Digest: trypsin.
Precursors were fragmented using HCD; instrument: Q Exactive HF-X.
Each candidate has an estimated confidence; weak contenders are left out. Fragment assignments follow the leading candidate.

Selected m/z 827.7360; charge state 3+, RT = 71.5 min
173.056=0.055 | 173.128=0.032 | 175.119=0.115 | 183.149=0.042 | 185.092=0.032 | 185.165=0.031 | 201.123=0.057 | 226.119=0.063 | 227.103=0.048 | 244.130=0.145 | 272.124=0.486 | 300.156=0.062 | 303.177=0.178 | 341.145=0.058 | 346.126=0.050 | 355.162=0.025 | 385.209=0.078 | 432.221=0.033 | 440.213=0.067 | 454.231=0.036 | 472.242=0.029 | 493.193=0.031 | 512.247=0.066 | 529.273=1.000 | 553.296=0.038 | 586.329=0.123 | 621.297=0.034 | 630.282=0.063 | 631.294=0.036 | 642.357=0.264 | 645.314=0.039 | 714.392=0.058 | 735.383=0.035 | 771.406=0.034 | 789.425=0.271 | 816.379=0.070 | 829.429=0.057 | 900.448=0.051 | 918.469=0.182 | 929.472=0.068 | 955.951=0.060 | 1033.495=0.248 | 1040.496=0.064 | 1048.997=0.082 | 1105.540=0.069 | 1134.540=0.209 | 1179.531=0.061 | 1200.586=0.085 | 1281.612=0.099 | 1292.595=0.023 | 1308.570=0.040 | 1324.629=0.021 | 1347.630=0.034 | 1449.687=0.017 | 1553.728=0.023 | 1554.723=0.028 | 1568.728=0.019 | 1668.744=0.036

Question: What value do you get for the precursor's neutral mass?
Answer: 2480.186 Da, where the mass equals 3 times (m/z − 1.00728).

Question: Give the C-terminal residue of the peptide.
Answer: Arginine (R).

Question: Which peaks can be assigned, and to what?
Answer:
175.119  y1
303.177  y2
432.221  y3
529.273  y4
642.357  y5
789.425  y6
918.469  y7
1033.495  y8
1134.540  y9
1281.612  y10
1553.728  y13
1668.744  y14
955.951  y16++
1048.997  y18++
1105.540  y19++
173.056  b2
272.124  b3
385.209  b4
472.242  b5
1200.586  b12
512.247  y4-NH3
454.231  b5-H2O
553.296  b6-H2O
244.130  a3
173.128  IS-CO internal
201.123  IS internal
227.103  PE internal
346.126  TDE internal
355.162  PEQ internal
493.193  FTDE internal
1554.723  y13 isotope

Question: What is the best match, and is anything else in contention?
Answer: DGVISVNKDSGQFTDEFLPEQR (99%)

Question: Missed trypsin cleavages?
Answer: 1, C-terminal to K8.

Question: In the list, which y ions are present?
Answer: y1, y2, y3, y4, y5, y6, y7, y8, y9, y10, y13, y14, y16, y18 and y19.

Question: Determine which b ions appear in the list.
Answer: b2, b3, b4, b5 and b12.